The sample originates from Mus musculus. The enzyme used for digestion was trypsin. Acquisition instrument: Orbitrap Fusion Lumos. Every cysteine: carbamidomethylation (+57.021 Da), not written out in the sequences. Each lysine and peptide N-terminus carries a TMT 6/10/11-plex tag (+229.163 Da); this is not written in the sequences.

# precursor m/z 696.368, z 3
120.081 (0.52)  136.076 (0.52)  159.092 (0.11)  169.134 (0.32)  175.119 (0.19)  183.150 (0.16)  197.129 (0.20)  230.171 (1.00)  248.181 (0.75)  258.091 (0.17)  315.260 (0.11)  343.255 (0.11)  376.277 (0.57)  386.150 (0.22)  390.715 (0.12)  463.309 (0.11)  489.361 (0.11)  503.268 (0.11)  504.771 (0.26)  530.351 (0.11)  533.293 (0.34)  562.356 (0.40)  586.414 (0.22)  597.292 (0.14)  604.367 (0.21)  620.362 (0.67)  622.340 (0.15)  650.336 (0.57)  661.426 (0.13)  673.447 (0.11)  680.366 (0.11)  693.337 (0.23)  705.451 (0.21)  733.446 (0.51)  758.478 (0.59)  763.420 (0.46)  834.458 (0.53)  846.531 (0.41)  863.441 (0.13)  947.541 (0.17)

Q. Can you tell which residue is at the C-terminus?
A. Residue: arginine (R).

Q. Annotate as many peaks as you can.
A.
175.119  y1 +R
693.337  y6
863.441  y8 +GL
503.268  b3 +TDG
650.336  b4 +F
763.420  b5 +L
834.458  b6 +A
947.541  b7 +L
622.340  a4
120.081  imm. F
136.076  imm. Y
230.171  intact tag

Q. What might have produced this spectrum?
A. TDGFLALYNGLSASLCR
Match confidence: 0.99